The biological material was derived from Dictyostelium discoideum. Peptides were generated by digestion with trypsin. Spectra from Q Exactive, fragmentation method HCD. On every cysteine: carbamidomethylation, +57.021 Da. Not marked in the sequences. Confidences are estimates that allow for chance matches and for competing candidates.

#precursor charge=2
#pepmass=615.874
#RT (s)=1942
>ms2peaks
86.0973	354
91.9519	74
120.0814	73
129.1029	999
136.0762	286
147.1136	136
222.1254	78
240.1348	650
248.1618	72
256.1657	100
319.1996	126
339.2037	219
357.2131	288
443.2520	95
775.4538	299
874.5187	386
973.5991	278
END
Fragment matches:
- 147.11: y1
- 248.16: y2
- 319.20: y3
- 775.45: y7
- 973.60: y9
- 357.21: b3
- 129.10: y1-H2O
- 240.13: b2-H2O
- 339.20: b3-H2O
- 443.25: internal VETL
- 86.10: L/I immonium
Best hit: EKVVETLIATK (confidence 0.99)
Explained intensity: 78%
Cleavages seen: 6 of 10
Organism: Dictyostelium discoideum